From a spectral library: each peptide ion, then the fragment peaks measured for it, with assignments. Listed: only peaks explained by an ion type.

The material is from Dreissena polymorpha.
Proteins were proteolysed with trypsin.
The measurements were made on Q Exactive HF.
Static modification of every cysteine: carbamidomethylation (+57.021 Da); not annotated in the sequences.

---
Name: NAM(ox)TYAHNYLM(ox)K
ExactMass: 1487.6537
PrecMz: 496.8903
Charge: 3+
masses: [110.072,129.102,130.086,136.075,147.112,158.092,169.060,186.088,294.147,411.203,446.717,528.250,684.336,821.387,892.428]
heights: [408,999,301,501,419,328,74,105,112,77,61,61,76,95,69]
assignment: ["Imm-H","y1-H2O","y1-NH3","Imm-Y","y1","a2","b2-NH3","b2","y2","y6++","y7++","y8++","y5","y6","y7"]
Conf.: 0.99

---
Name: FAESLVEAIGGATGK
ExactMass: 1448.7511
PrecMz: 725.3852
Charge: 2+
masses: [102.055,120.081,129.102,147.112,173.129,185.165,186.124,191.118,199.071,201.087,201.122,204.134,213.160,217.082,219.113,229.118,270.107,287.174,288.118,300.155,305.182,348.154,376.218,416.217,417.175,433.240,435.186,472.254,490.262,520.275,530.258,548.273,603.347,674.383,785.418,803.426,902.494,1015.577,1102.612,1231.661]
heights: [60,999,224,109,64,115,54,571,88,151,117,219,59,81,724,71,108,70,90,81,283,153,79,71,143,236,91,93,732,115,92,66,330,393,137,671,651,187,226,96]
assignment: ["Imm-E","Imm-F","y1-H2O","y1","int(SL-CO)","int(LV-CO)","y2-H2O","a2","int(ES-H2O)","int(AE)","int(SL)","y2","int(LV)","int(ES)","b2","int(VE)","int(AES-H2O)","y3-H2O","int(AES)","int(VEA)","y3","b3","y4","y5-NH3","b4-H2O","y5","b4","y6-H2O","y6","a5","b5-H2O","b5","y7","y8","y9-H2O","y9","y10","y11","y12","y13"]
Conf.: 0.99

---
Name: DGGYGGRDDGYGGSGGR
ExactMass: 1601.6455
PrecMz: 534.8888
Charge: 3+
masses: [136.076,145.060,158.092,173.055,175.119,208.105,230.076,236.616,289.161,433.214,490.235,605.763,653.294,687.293,710.324,715.803,825.353,950.355]
heights: [999,171,60,261,140,37,156,40,117,112,482,589,67,131,194,151,52,62]
assignment: ["Imm-Y","a2","y1-NH3","b2","y1","y5-H2O++","b3","y6-H2O++","y3","y5","y6","y13++","y7","y14++","y8","y15++","y9","b10"]
Conf.: 0.99